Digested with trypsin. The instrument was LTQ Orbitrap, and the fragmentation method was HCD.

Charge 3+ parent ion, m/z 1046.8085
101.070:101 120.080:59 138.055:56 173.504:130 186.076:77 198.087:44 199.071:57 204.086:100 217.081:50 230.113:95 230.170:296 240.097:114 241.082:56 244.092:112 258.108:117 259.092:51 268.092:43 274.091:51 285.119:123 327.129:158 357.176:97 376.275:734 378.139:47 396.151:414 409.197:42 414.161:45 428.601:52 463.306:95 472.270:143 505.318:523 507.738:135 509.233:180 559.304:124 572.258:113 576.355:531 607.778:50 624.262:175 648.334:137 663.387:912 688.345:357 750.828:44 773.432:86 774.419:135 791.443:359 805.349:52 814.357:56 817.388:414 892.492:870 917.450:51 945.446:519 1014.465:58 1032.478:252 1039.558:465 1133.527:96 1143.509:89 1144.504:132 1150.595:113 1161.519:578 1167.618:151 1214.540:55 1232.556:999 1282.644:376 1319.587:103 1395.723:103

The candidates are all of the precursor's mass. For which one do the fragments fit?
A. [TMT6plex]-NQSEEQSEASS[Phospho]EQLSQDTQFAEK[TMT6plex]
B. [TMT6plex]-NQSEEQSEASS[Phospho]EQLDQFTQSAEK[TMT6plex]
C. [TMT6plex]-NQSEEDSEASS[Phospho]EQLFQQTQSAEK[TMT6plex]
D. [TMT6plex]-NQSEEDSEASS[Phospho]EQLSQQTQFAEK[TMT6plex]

Option B. b and y ions matched to peaks: 14 for A, 19 for B, 12 for C and 9 for D.

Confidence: probable
Competing matches: [TMT6plex]-NQSEEQSEAS[Phospho]SEQLDQFTQSAEK[TMT6plex] | outside chance
Assigned peaks for the leading candidate: 101.07 -> immonium Q; 120.08 -> immonium F; 199.07 -> internal SE-H2O; 217.08 -> internal SE; 230.11 -> internal TQ; 230.17 -> tag ion; 240.10 -> internal EQ-H2O; 241.08 -> internal EE-H2O; 244.09 -> internal DQ; 258.11 -> internal EQ; 259.09 -> internal EE; 357.18 -> internal QLD; 376.28 -> y(1); 472.27 -> b(2); 505.32 -> y(2); 559.30 -> b(3); 576.36 -> y(3); 663.39 -> y(4); 688.35 -> b(4); 773.43 -> y(5)-H2O; 774.42 -> y(5)-NH3; 791.44 -> y(5); 817.39 -> b(5); 892.49 -> y(6); 917.45 -> a(6); 945.45 -> b(6); 1014.47 -> b(7)-H2O; 1032.48 -> b(7); 1039.56 -> y(7); 1133.53 -> a(8); 1143.51 -> b(8)-H2O; 1150.60 -> y(8)-NH3; 1161.52 -> b(8); 1167.62 -> y(8); 1214.54 -> b(9)-H2O; 1232.56 -> b(9); 1282.64 -> y(9); 1319.59 -> b(10); 1395.72 -> y(10)